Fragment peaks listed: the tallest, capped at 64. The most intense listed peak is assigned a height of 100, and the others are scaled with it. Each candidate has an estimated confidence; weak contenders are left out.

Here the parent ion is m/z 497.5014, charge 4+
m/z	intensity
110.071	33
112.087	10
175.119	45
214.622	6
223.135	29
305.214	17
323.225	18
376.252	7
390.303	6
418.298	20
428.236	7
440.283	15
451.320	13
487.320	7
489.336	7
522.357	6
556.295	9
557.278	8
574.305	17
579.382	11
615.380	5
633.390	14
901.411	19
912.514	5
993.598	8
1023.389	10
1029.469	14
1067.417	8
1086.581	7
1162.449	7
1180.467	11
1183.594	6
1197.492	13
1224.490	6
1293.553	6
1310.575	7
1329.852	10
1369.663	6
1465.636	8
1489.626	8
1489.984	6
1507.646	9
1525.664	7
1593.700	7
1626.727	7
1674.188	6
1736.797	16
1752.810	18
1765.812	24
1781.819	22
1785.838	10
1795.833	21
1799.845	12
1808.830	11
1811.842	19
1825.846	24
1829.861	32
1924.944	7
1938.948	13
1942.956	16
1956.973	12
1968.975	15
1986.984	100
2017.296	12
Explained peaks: 175.119: y1 +R, 223.135: y3 2+ +NR, 574.305: y4 +E, 418.298: b1 +(tmtpro)-L, 633.390: b3 +SQ, 1183.594: b8, 428.236: y3-NH3, 214.622: y3-NH3 2+, 556.295: y4-H2O, 557.278: y4-NH3, 901.411: y7-NH3, 1067.417: y8-H2O, 1224.490: y10-NH3, 1465.636: y12-NH3, 487.320: b2-H2O, 615.380: b3-H2O, 1795.833: b13-NH3, 390.303: a1, 1986.984: precursor, 112.087: R-NH3 immonium, 305.214: intact tag
Candidate sequences:
1. (tmtpro)-LSQIGVENTEENRR plus a calcium ion in place of two protons (+37.947 Da), site not determined: 40%
2. something else: 60%
Neutral mass: 1985.976 Da

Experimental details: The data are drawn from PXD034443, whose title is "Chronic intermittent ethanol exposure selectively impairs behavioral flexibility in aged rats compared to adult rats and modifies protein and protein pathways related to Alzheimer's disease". Source organism: Rattus norvegicus. Conditions of this sample: material: hippocampus; time: aged (70 weeks old at start); tmt mix: ethanol gavage and water gavage rats; fraction: 22. Proteins were subjected to digestion with trypsin. For these measurements the instrument was Q Exactive HF.